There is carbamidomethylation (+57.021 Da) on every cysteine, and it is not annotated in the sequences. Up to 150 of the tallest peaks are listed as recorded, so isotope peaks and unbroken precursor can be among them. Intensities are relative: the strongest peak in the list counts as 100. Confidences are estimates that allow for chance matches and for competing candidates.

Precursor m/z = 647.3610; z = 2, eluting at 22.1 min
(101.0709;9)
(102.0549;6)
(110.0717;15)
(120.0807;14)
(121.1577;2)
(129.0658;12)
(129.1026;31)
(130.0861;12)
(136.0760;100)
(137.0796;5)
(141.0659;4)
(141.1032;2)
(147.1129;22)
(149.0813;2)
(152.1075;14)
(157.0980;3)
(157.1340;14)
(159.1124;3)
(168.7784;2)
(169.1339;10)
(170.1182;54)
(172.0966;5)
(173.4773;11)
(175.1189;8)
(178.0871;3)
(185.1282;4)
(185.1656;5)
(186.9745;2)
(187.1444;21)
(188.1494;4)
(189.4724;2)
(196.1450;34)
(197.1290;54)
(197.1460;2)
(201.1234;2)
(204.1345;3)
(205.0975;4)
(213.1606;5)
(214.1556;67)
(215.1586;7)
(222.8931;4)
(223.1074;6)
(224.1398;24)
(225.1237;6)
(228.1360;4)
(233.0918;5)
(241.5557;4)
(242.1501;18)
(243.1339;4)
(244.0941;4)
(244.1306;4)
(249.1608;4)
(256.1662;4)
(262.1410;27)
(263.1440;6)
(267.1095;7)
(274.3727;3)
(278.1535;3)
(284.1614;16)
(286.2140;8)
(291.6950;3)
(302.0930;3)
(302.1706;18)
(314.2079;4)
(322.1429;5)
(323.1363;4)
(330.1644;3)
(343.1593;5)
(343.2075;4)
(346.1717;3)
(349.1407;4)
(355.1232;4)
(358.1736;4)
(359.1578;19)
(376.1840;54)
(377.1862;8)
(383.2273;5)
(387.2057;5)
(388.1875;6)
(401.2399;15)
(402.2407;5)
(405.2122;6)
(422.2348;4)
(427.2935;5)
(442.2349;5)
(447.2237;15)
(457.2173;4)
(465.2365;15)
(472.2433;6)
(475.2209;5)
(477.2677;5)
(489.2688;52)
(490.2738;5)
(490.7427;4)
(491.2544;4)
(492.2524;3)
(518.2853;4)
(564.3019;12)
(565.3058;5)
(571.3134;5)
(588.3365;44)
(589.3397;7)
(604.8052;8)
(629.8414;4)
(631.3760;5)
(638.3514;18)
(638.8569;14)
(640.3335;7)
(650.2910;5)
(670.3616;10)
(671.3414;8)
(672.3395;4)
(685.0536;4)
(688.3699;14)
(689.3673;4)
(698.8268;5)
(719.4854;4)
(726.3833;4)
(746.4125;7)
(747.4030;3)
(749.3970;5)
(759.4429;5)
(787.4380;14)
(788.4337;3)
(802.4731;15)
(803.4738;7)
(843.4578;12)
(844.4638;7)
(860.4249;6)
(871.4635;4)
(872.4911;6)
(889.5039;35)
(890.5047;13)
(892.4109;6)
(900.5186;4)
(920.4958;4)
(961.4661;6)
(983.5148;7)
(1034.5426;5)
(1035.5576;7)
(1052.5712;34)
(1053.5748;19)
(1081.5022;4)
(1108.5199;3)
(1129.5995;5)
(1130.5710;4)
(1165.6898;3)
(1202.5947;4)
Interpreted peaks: 147.1129 (y1), 262.1410 (y2), 376.1840 (y3), 489.2688 (y4), 588.3365 (y5), 802.4731 (y6), 889.5039 (y7), 1052.5712 (y8), 242.1501 (b2), 405.2122 (b3), 129.1026 (y1-H2O), 130.0861 (y1-NH3), 244.1306 (y2-H2O), 358.1736 (y3-H2O), 359.1578 (y3-NH3), 472.2433 (y4-NH3), 571.3134 (y5-NH3), 1034.5426 (y8-H2O), 224.1398 (b2-H2O), 225.1237 (b2-NH3), 387.2057 (b3-H2O), 388.1875 (b3-NH3), 475.2209 (b4-NH3), 688.3699 (b5-H2O), 787.4380 (b6-H2O), 900.5186 (b7-H2O), 1129.5995 (b9-H2O), 1130.5710 (b9-NH3), 101.0709 (a1), 214.1556 (a2), 638.3514 (parent-H2O^2), 185.1656 (internal-VI-CO), 213.1606 (internal-VI), 228.1360 (internal-IN), 284.1614 (internal-SK(hib)-H2O), 286.2140 (internal-K(hib)V-CO), 302.1706 (internal-SK(hib)), 314.2079 (internal-K(hib)V), 383.2273 (internal-SK(hib)V-H2O), 401.2399 (internal-SK(hib)V), 427.2935 (internal-K(hib)VI), 442.2349 (internal-VIND), 447.2237 (internal-YSK(hib)-H2O), 465.2365 (internal-YSK(hib)), 564.3019 (internal-YSK(hib)V), 136.0760 (Imm-Y), 137.0796 (Imm-Y M+1), 215.1586 (a2 M+1), 263.1440 (y2 M+1), 377.1862 (y3 M+1), 402.2407 (internal-SK(hib)V M+1), 490.2738 (y4 M+1), 565.3058 (internal-YSK(hib)V M+1), 589.3397 (y5 M+1), 638.8569 (parent-H2O^2 M+1), 689.3673 (b5-H2O M+1), 803.4738 (y6 M+1), 890.5047 (y7 M+1), 1053.5748 (y8 M+1)
Candidate peptides: {"QLYSK(hib)VINDK": "90%"}
Modified residues: hydroxyisobutyrylation on K5
Precursor mass error: +7.6 ppm
Backbone bonds with an ion: 8 of 9
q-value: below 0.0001
Taxon: Mus musculus
Measured neutral mass: 1292.707 Da
Residues the ladder does not order: Q1-L2

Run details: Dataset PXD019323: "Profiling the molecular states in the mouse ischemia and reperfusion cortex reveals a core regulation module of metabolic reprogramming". The material is from Mus musculus. The peptides come from proteins digested with trypsin. The spectra come from Q Exactive Plus, and fragmentation was by HCD.